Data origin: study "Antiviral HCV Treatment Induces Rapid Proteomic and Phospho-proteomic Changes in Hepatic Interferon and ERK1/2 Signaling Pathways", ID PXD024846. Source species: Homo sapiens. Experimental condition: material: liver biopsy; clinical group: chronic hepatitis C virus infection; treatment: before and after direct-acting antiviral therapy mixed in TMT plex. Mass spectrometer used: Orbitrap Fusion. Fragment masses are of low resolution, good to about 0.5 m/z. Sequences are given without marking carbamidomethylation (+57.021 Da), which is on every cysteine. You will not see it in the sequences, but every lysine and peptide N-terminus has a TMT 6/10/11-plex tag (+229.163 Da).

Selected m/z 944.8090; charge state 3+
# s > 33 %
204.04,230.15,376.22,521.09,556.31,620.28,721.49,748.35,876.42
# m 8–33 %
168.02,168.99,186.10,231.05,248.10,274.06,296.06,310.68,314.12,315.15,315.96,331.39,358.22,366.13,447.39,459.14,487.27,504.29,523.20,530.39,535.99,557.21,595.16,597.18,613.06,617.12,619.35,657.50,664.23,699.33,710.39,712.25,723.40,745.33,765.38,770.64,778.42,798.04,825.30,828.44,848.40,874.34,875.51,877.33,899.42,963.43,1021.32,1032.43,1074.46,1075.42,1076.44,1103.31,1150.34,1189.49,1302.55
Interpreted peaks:
m/z 376.22: y1
m/z 523.20: y2
m/z 721.49: y4
m/z 963.43: y6
m/z 521.09: b2
m/z 748.35: b4
m/z 876.42: b5
m/z 1074.46: b7
m/z 1189.49: b8
m/z 1302.55: b9
m/z 745.33: b11++
m/z 848.40: a5
m/z 310.68: y3++ or b3++
m/z 358.22: b1 or y1-H2O
m/z 620.28: y3 or b3
m/z 877.33: b5 isotope
Shortlist: {"QYVQQPTDLSVDS[+79.9663]VELTPM[+15.9949]K": 0.60, "QYVQQPTDLS[+79.9663]VDSVELTPM[+15.9949]K": 0.35}
Source protein: Hyccin 2 (HYCC2, Q8IXS8)
Protein positions: 407-426
Neutral mass: 2831.405 Da